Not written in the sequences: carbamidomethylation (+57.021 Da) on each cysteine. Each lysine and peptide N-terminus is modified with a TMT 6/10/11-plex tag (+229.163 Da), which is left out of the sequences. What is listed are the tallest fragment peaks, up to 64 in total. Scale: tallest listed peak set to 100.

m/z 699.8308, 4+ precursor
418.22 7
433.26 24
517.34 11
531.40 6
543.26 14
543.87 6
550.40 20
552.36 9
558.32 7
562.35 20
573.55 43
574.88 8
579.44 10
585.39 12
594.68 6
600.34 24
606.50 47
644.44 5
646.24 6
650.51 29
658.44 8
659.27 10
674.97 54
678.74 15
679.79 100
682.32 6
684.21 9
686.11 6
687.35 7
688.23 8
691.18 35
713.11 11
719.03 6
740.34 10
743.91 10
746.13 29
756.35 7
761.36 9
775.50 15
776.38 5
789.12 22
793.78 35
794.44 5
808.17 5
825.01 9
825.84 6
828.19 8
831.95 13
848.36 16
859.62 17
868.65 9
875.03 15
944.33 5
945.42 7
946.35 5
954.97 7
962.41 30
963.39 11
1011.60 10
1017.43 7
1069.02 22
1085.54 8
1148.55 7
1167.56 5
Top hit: YMNGHSDVVM[Oxidation]GLVSVNSDDLNER
Match confidence: probable, 90%
Close rivals: YM[Oxidation]NGHSDVVMGLVSVNSDDLNER [outside chance, 10%]
These differ only in where the modification sits.
Modified residues: oxidation on M10
Molecular formula: C113[13C]4H187N32[15N]O42S2
Theoretical neutral mass: 2795.3057 Da
Bond coverage: 9 of 22
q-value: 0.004
Protein's organism: Rattus norvegicus
Neutral mass: 2795.294 Da
Ions assigned (best match):
- y8, 962.41
- b14-H2O(2+), 859.62
- y7, 848.36
- b12(2+), 775.50
- y8 isotope, 963.39
- b13(2+), 825.01
- y6, 761.36
- b14(2+), 868.65
- y10(2+), 574.88
- b7-NH3, 1017.43
- y8-NH3, 945.42
- y3, 418.22
- y10, 1148.55
- y5, 646.24
- b11(2+), 719.03
- y8-NH3 isotope, 946.35
- y8-H2O, 944.33

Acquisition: Sample from Rattus norvegicus. The proteins underwent trypsin digestion. For these measurements the instrument was Orbitrap Fusion Lumos and fragmentation was done by CID. Fragments were measured at unit resolution, so match them within 0.5 m/z.